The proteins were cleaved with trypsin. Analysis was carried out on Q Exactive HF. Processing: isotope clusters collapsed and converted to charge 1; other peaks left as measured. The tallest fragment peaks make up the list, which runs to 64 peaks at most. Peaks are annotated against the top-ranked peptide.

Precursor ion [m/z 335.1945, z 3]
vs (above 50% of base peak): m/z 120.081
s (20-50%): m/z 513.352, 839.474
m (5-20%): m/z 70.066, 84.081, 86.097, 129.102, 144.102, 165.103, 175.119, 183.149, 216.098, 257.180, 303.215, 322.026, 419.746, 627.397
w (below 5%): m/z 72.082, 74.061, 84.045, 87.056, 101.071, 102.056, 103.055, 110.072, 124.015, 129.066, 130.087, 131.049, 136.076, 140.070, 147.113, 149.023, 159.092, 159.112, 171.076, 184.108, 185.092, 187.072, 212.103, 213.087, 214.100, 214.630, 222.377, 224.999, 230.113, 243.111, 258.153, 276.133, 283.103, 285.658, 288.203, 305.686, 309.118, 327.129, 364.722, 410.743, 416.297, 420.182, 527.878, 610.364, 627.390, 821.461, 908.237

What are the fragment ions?
70.066 is immonium P, 74.061 is immonium T, 84.045 is immonium Q-NH3, 84.081 is immonium K-NH3, 86.097 is immonium L/I, 87.056 is immonium N, 101.071 is immonium Q, 120.081 is immonium F, 175.119 is y1, 184.108 is int(NP-CO), 212.103 is int(NP), 216.098 is int(TN), 230.113 is int(QT), 257.180 is y4^2, 276.133 is b2, 303.215 is y2, 305.686 is y5-NH3^2, 364.722 is y6^2, 416.297 is y3, 419.746 is y7-H2O^2, 513.352 is y4, 610.364 is y5-NH3, 627.397 is y5, 839.474 is y7-NH3

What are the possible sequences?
{"FQTNPIKR": 0.99}

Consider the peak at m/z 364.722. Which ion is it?
Identity of m/z 364.722: y6^2 - the last 6 residues (TNPIKR), charge 2+.